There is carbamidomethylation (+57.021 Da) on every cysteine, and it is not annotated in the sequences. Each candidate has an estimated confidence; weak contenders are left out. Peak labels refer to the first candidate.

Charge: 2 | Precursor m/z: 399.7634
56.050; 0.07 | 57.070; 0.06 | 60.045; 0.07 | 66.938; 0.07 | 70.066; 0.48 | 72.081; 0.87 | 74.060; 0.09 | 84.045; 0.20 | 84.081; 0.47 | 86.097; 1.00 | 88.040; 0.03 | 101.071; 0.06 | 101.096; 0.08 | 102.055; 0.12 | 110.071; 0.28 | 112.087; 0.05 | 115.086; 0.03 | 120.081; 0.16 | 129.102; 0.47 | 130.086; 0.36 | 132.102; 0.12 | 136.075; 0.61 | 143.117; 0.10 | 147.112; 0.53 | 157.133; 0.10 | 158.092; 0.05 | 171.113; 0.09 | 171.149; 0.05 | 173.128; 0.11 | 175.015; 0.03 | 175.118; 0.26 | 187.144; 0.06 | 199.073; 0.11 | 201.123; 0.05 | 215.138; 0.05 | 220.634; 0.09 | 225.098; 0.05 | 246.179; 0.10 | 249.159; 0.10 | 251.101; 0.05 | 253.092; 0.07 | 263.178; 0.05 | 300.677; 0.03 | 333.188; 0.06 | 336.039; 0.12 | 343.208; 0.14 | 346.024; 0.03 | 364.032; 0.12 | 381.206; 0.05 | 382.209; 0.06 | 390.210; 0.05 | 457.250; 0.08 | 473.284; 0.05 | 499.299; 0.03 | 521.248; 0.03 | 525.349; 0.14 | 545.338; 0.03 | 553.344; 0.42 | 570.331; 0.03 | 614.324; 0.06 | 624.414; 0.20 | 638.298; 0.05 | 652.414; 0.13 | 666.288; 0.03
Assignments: [(86.097, "immonium L/I"), (72.081, "immonium V"), (147.112, "y1"), (70.066, "immonium P"), (129.102, "y1-H2O"), (84.081, "immonium K-NH3"), (553.344, "b5"), (130.086, "y1-NH3"), (624.414, "a6"), (343.208, "b3"), (525.349, "a5"), (652.414, "b6"), (246.179, "y2"), (220.634, "b4++"), (60.045, "a1"), (112.087, "immonium R-NH3")]
Putative peptide: SRVPLVK
Match probability: 0.75
Measured neutral mass: 797.512 Da

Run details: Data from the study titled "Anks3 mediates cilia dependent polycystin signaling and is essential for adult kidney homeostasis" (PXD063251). Species: Mus musculus. The sample: strain: Pkd1 flox/flox; Pax8rtTA; TetOCre; material: primary kidney cell culture; extract: anti-Anks3 immunoprecipitate, 75 kDa gel band. Enzyme used for proteolysis: trypsin. Measured on Q Exactive Plus.